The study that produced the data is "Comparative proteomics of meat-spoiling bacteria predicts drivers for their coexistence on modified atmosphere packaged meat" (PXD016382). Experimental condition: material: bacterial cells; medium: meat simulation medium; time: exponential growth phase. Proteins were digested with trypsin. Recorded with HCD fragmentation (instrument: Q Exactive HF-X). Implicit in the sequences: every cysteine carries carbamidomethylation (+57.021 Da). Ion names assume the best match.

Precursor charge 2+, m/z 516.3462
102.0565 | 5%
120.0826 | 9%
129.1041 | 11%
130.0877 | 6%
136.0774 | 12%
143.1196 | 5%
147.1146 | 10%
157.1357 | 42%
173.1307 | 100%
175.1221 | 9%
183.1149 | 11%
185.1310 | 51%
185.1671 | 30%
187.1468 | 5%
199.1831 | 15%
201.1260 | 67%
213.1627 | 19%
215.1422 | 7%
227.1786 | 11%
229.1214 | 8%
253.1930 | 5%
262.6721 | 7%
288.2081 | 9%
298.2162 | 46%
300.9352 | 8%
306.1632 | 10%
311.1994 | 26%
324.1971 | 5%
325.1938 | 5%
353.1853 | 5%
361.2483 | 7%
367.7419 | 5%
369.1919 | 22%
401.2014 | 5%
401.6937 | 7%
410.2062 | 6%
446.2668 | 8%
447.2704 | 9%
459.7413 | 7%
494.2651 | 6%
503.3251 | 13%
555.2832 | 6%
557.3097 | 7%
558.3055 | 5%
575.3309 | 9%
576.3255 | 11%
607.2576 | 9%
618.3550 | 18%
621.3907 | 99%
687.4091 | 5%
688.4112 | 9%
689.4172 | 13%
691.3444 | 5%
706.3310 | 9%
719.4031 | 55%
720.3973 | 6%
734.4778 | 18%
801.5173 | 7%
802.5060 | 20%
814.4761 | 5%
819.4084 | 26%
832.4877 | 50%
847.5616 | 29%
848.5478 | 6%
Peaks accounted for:
mz,ion
157.14,a2
175.12,y1
185.13,b2
262.67,y4++
288.21,y2
298.22,b3
311.20,y5++
367.74,y6++
621.39,y5
734.48,y6
847.56,y7
Putative peptide: AILLPHVIR - almost certain
Elemental formula: C49H86N14O10 | Calculated mass: 1030.6651 Da | Mass error: +12.3 ppm | Bonds covered: 6 of 8 | Protein's organism: Carnobacterium maltaromaticum | Neutral mass: 1030.678 Da | Termini: one end was not made by the enzyme